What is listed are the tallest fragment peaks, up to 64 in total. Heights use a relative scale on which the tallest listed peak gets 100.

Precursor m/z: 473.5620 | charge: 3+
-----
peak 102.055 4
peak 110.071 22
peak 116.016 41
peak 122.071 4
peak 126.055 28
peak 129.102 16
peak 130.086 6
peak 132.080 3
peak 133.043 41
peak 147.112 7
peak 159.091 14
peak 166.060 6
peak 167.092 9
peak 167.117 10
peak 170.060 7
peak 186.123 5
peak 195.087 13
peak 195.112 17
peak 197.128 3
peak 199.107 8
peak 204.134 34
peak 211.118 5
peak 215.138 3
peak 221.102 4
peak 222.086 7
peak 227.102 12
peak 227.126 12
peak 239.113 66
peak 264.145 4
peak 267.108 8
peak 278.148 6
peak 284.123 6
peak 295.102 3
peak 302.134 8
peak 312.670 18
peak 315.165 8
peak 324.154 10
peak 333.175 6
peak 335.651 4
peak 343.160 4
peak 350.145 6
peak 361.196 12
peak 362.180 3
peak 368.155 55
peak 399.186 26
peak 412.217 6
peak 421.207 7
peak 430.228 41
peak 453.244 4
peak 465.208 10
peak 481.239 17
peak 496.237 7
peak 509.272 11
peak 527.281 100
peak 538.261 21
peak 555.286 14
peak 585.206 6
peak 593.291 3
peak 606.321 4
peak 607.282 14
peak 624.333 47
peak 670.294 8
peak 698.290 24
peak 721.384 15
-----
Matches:
1) THEIGC[Carbamidomethyl]PPPPEGK | 99%
PTMs: carbamidomethylation on C6
Mass error: -1.3 ppm
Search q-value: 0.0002
Order not shown by the fragments: T1-H2
Interpreted peaks: 147.112 [y1] | 204.134 [y2] | 333.175 [y3] | 167.092 [y3^2] | 430.228 [y4] | 527.281 [y5] | 264.145 [y5^2] | 624.333 [y6] | 312.670 [y6^2] | 721.384 [y7] | 361.196 [y7^2] | 239.113 [b2] | 368.155 [b3] | 481.239 [b4] | 538.261 [b5] | 698.290 [b6] | 129.102 [y1-H2O] | 130.086 [y1-NH3] | 186.123 [y2-H2O] | 315.165 [y3-H2O] | 412.217 [y4-H2O] | 509.272 [y5-H2O] | 606.321 [y6-H2O] | 221.102 [b2-H2O] | 350.145 [b3-H2O] | 211.118 [a2] | 453.244 [a4] | 670.294 [a6] | 167.117 [internal-PP-CO] | 195.112 [internal-PP] | 199.107 [internal-PE-CO] | 227.102 [internal-PE] | 267.108 [internal-HE] | 284.123 [internal-PEG] | 324.154 [internal-PPE] | 421.207 [internal-PPPE] | 102.055 [immonium E] | 110.071 [immonium H] | 133.043 [immonium C(cam)]

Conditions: The sample was prepared from Rattus norvegicus. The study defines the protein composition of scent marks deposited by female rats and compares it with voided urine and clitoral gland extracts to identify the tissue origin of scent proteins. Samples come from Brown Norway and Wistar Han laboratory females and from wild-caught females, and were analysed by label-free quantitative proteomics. Scent marks, urine or clitoral gland extracts diluted in 25 mM ammonium bicarbonate, in-solution trypsin digestion; nanoLC C18 (50 cm) 3-40% acetonitrile gradient, Q Exactive or Q Exactive HF, DDA top-10 HCD, label-free quantification. Recorded for this sample: method: nanoLC-MS/MS, data-dependent acquisition, label-free. The digest was prepared with trypsin.